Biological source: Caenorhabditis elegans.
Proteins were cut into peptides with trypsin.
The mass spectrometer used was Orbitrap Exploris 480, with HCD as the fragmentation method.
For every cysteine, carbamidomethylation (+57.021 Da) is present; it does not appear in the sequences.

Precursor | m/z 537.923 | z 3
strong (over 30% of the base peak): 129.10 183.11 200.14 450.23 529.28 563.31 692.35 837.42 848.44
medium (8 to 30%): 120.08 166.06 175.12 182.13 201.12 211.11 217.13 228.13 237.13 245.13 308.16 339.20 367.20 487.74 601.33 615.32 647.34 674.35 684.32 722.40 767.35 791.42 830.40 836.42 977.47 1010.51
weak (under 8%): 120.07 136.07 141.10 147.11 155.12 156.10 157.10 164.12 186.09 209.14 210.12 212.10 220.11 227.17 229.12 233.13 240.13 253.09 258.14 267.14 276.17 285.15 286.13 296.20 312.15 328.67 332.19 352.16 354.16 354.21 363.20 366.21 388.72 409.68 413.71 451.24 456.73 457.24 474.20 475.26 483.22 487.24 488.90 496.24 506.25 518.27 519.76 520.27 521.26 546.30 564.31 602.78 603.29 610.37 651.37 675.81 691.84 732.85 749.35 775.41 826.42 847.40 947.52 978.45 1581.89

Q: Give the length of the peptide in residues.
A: 13 residues long.

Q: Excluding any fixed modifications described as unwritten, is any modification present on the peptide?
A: No, nothing to report.

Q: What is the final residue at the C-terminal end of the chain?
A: Arginine [R].

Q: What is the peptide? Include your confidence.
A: FPYYEHQTATAQR - 99%

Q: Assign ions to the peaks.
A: 120.08: imm(F), 136.07: imm(Y), 175.12: y1, 217.13: a2, 245.13: b2, 456.73: y8++, 457.24: y8++ 13C, 474.20: b7-H2O++, 475.26: y4, 488.90: y12+++, 521.26: y9++, 529.28: y5-NH3, 546.30: y5, 602.78: y10++, 647.34: y6, 675.81: y11-NH3++, 684.32: y11++, 732.85: y12++, 775.41: y7